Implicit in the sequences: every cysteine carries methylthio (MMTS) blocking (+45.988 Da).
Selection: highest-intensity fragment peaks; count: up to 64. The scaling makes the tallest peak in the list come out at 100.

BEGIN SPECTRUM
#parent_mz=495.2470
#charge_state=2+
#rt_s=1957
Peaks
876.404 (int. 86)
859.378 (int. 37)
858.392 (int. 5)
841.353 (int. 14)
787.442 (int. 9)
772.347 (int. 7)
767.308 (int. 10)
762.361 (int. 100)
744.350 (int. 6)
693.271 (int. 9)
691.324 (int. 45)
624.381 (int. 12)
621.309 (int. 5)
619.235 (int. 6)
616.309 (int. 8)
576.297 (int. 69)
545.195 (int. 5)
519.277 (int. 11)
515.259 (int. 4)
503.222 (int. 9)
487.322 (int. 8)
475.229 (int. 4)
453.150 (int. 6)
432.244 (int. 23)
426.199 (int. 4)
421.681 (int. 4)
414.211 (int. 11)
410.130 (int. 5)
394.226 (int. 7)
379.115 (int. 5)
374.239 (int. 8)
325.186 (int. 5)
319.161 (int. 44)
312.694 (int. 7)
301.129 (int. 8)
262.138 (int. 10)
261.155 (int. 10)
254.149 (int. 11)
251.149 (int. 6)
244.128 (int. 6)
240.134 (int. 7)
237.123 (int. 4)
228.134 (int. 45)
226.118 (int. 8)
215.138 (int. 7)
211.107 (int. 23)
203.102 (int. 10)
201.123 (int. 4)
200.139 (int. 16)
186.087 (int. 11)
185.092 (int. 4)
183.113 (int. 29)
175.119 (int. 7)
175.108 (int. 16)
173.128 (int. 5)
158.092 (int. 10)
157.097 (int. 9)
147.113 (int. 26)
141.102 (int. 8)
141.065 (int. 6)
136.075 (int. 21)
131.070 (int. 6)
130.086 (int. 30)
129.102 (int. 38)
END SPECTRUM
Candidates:
1. INADGSLGDK, confident
PTMs: none
Calculated mass: 988.4825 Da
Error: -3.1 ppm
Explained intensity: 68%
Cleavages seen: 9 of 9
Precursor neutral mass: 988.479 Da
Order taken from the database: none
Annotated peaks:
129.102: y1-H2O
130.086: y1-NH3
147.113: y1
158.092: internal NA-CO
173.128: internal SL-CO
183.113: internal SL-H2O
186.087: internal NA
200.139: a2
201.123: internal SL
211.107: b2-NH3
228.134: b2
244.128: y2-H2O
262.138: y2
319.161: y3
432.244: y4
519.277: y5
576.297: y6
691.324: y7
744.350: y8-H2O
762.361: y8
858.392: y9-H2O
859.378: y9-NH3
876.404: y9
Another precursor seems to contribute: TTYHLINK [z=2] - b2 203.102, y2 261.155, y3 374.239, y4 487.322, b4 503.222, b5 616.309, y5 624.381, y6 787.442

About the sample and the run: The biological source of the sample is Marchantia polymorpha. Digestion of the proteins employed trypsin. The mass spectrometer used was Orbitrap Exploris 480, with HCD as the fragmentation method.